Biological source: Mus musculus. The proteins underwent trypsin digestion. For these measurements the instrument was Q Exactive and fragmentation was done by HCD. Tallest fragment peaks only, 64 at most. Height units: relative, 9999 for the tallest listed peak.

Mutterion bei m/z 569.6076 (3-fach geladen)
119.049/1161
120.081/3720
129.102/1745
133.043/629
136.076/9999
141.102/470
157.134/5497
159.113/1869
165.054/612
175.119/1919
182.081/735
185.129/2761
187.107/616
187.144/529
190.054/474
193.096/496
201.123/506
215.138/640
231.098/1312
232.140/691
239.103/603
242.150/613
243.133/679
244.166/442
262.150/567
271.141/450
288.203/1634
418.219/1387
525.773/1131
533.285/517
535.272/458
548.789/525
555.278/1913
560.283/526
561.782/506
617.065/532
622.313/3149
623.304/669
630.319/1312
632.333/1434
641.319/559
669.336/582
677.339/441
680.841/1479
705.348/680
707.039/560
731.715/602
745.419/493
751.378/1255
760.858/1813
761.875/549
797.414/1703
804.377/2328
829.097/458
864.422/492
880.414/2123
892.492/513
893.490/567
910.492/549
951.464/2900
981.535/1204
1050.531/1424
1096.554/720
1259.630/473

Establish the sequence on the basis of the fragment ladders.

The precursor ion at m/z 569.6076 carries charge 3+, so its neutral mass is 1705.801 Da.

With water plus a proton (19.018) as the starting point, the y ladder from the C-terminus reads:
y1 175.119: +156.101 = R
y2 232.140: +57.021 = G
y3 418.219: +186.079 = W
y4 555.278: +137.059 = H
y? 797.414: +242.136 = a gap, perhaps E + L/I, or K + N
y? 910.492: +113.078 = L/I
y? 981.535: +71.043 = A
y? 1096.554: +115.019 = D
y? 1259.630: +163.076 = Y
Delta mass, final y ion to intact peptide (MH+): 447.18 = a stretch that the mass alone does not identify

Together the steps give [gap 447.18]YDAL[gap 242.136]HWGR, with each open stretch written as its mass. Any L could be I.

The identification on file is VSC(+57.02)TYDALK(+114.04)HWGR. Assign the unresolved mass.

VSC(+57.02)T accounts for the 447.18 gap (calc. 447.179).
K(+114.04) accounts for the 242.136 gap (calc. 242.138).
Whole peptide: calculated 1705.799 Da, measured 1705.801.

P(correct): 0.99
Peak annotations:
mz,ion
175.12,y1
232.14,y2
418.22,y3
555.28,y4
797.41,y5
910.49,y6
981.54,y7
1096.55,y8
548.79,y8 2+
1259.63,y9
630.32,y9 2+
680.84,y10 2+
760.86,y11 2+
804.38,y12 2+
187.11,b2
159.11,a2
623.30,internal-K(+114.04)HWG
133.04,immonium C(cam)
136.08,immonium Y